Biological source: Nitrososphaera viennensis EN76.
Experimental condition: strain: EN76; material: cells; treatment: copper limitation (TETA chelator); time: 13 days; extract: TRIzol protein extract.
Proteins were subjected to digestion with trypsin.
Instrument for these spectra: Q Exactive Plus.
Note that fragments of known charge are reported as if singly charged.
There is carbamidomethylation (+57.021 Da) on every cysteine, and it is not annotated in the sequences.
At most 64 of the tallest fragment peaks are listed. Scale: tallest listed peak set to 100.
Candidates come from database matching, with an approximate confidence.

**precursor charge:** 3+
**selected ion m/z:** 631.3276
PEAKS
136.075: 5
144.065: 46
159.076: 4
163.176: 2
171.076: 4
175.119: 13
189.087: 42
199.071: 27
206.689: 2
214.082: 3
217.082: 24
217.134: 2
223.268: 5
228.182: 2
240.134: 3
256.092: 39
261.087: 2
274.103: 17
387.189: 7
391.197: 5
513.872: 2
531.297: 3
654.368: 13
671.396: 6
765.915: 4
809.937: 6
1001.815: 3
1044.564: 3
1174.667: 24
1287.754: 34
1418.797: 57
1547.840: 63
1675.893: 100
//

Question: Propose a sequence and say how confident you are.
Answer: DTGAEMLLNYLPVGSRR
Assignment confidence: 99%

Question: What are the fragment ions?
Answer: {"136.075": "imm. Y", "159.076": "TG internal", "175.119": "y1", "189.087": "a2", "199.071": "b2-H2O", "217.082": "b2", "256.092": "b3-H2O", "274.103": "b3", "391.197": "LNY internal", "531.297": "y9++", "654.368": "y6-NH3", "671.396": "y6", "765.915": "y13-NH3++", "809.937": "y14++", "1044.564": "y9-NH3", "1174.667": "y10", "1287.754": "y11", "1418.797": "y12", "1547.840": "y13", "1675.893": "y15"}

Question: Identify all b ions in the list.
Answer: b2 and b3.

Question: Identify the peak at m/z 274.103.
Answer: m/z 274.103 is labelled b3, which refers to the first 3 residues (DTG), charge 1+.